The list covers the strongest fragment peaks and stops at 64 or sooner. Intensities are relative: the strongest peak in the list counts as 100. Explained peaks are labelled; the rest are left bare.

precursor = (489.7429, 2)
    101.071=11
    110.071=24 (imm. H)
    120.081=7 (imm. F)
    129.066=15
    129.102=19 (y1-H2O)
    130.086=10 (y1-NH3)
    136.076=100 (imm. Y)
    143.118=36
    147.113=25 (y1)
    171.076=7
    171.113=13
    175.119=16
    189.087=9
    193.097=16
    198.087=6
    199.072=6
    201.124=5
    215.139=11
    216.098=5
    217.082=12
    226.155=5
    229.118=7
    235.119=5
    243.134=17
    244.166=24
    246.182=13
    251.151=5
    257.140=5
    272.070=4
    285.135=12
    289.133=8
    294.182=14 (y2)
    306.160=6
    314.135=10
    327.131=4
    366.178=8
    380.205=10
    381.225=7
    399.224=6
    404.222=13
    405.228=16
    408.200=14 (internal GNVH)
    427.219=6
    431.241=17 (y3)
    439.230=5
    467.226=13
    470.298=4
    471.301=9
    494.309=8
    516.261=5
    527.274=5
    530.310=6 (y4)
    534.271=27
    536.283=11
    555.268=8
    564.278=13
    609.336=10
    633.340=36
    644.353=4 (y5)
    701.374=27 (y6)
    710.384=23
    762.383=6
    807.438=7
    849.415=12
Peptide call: GGYGNVHFK
Confidence: 98%
Not ruled out: none close
Mods: none; Formula: C45H63N13O12; Error: -0.7 ppm; Backbone bonds with an ion: 6 of 8; From protein: GTPase Obg (obg, Q8RHS8); Protein positions: 122-130; Species: Fusobacterium nucleatum
Further peaks fit a co-eluting peptide: GASEVEVMR, charge 2, m/z 489.24; its peaks: 129.07 -> b2; 175.12 -> y1; 216.10 -> b3; 306.16 -> y2; 405.23 -> y3; 534.27 -> y4; 633.34 -> y5; 762.38 -> y6; 849.42 -> y7

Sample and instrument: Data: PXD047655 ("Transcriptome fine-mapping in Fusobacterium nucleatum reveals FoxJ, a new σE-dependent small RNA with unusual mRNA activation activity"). Organism of origin: Fusobacterium nucleatum subsp. nucleatum ATCC 23726. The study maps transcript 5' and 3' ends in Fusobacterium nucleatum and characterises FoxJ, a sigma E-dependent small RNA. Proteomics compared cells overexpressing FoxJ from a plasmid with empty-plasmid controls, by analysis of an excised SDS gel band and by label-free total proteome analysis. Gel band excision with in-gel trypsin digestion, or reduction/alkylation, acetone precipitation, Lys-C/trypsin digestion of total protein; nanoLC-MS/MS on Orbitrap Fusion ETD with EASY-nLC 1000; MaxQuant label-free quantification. Experimental condition: strain: ATCC 23726; material: cells; genome: NZ_CP028109.1. For digestion, trypsin was used. Mass spectrometer: Orbitrap Fusion. Fragmentation method: HCD.